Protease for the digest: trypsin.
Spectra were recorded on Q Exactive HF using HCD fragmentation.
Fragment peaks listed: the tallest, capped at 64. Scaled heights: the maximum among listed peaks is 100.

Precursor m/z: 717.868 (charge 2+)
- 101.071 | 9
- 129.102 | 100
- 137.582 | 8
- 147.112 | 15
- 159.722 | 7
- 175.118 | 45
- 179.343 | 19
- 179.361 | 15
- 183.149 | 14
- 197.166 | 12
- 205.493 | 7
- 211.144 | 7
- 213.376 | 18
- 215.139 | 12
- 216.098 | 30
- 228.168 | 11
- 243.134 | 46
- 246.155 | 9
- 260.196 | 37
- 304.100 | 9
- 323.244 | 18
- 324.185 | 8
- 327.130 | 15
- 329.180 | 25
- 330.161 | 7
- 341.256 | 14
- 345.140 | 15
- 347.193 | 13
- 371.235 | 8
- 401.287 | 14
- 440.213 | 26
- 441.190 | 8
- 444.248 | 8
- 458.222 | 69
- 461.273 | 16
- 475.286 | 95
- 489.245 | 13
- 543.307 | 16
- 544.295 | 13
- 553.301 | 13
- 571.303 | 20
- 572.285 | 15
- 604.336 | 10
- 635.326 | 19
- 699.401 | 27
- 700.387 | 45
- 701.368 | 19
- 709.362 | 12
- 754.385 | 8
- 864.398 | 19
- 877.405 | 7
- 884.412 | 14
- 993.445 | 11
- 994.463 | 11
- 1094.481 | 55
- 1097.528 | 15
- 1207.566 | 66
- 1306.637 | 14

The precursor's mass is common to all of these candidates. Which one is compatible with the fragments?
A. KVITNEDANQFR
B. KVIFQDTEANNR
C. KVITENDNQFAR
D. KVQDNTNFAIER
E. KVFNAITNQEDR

Candidate C. Matched b and y ions stand at 8 for A, 6 for B, 10 for C, 4 for D and 4 for E.

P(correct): 0.99
Assignments:
y1 +R 175.118
y2 +A 246.155
y5 +NQF 635.326
y7 +ND 864.398
y8 +E 993.445
y9 +T 1094.481
y10 +I 1207.566
y11 +V 1306.637
b2 +KV 228.168
b3 +I 341.256
b2-NH3 211.144
b3-H2O 323.244
p-NH3^2+ 709.362
TEN-H2O internal 327.130
TEN internal 345.140
ITEN internal 458.222
immonium Q 101.071